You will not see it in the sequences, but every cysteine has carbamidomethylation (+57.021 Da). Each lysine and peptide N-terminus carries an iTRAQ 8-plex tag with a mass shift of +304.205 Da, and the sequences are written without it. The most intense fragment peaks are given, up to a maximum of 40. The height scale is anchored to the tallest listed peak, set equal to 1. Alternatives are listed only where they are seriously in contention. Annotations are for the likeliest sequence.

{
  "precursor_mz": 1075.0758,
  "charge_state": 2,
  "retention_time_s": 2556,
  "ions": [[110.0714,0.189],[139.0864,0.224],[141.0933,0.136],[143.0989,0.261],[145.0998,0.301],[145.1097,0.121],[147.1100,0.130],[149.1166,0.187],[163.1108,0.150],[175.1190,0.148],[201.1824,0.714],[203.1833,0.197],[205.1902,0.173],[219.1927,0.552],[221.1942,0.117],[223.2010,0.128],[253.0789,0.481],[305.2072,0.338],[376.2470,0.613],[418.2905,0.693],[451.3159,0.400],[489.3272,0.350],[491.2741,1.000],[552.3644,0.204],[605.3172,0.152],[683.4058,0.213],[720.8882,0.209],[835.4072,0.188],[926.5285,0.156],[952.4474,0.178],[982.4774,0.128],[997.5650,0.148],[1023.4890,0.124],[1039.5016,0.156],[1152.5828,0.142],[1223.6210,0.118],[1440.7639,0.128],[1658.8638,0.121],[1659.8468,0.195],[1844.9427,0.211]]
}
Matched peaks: y1+ 451.3159; y2+ 552.3644; y3+ 683.4058; y6+ 926.5285; y7+ 997.5650; y13+ 1658.8638; b1+ 376.2470; b2+ 491.2741; b3+ 605.3172; b5+ 835.4072; b6+ 982.4774; b7+ 1039.5016; b8+ 1152.5828; b9+ 1223.6210
Peptide: AN[+0.9840]NTEFGLASGVMTK
P(correct): 0.98
PTMs: deamidation on N2
Molecular formula: C79[13C]14H153N23[15N]2O30S
Explained intensity: 36%
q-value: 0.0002
Protein: 10-formyltetrahydrofolate dehydrogenase (C7M84_014802, A0A3R7PD39)
Location: 838-852
Protein's organism: Penaeus vannamei
Measured neutral mass: 2148.137 Da

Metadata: The sample material stems from Penaeus vannamei. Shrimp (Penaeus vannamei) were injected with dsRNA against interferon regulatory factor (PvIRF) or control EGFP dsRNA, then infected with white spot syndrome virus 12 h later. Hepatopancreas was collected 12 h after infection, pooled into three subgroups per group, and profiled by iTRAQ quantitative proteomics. The sample: material: hepatopancreas; treatment: white spot syndrome virus infection; time: 12 h post infection. The peptides come from proteins digested with trypsin. Mass spectrometer: Q Exactive HF.